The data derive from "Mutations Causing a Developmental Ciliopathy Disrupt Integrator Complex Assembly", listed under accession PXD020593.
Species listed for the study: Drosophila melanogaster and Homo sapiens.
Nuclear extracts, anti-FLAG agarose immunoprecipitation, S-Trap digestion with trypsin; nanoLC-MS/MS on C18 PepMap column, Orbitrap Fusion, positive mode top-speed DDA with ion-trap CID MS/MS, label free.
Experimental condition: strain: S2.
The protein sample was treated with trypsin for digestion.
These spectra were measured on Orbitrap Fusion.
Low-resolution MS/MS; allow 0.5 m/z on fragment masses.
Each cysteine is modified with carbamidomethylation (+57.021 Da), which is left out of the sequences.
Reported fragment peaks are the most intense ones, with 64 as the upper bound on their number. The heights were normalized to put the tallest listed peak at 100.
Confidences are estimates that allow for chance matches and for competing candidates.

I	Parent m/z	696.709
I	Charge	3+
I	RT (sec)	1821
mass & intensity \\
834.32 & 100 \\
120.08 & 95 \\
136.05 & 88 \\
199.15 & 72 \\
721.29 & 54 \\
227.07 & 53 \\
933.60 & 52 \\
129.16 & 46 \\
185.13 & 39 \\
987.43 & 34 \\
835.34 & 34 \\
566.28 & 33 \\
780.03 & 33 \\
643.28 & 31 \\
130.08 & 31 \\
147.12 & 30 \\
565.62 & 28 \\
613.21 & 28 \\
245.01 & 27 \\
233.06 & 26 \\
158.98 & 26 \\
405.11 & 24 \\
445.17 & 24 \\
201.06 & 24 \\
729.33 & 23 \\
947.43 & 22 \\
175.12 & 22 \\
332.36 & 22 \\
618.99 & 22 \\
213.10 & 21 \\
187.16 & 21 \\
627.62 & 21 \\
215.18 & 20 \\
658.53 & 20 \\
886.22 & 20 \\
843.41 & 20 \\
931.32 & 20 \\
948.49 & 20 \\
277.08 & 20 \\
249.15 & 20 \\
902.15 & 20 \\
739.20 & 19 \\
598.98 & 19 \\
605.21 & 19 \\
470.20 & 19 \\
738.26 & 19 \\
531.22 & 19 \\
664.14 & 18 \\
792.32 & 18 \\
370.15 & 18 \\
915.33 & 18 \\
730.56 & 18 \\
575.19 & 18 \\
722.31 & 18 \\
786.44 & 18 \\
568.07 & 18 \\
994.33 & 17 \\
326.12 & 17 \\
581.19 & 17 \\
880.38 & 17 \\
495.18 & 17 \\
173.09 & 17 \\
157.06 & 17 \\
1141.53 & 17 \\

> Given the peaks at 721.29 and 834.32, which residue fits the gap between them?
Gap 113.03: leucine or isoleucine (L/I), residue mass 113.08.

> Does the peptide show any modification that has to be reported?
The answer is no.

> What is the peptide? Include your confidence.
LHLEGNQSDFLIYIQGIK
Conf.: confident, 98%
Not ruled out: none found

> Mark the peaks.
120.08 (F immonium), 136.05 (Y immonium), 147.12 (y1), 158.98 (y3++), 233.06 (b2-H2O), 445.17 (y4), 605.21 (y10++), 627.62 (b11++), 664.14 (b6), 721.29 (y6), 722.31 (y6 isotope), 792.32 (b7), 834.32 (y7), 835.34 (y7 isotope), 886.22 (b15++), 915.33 (b16++), 947.43 (y8), 994.33 (b9), 1141.53 (b10)

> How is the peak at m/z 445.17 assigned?
What appears at m/z 445.17 is y4, namely the last 4 residues (QGIK), charge 1+.

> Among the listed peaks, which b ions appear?
b6, b7, b9, b10, b11, b15 and b16.

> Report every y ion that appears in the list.
y1, y3, y4, y6, y7, y8 and y10.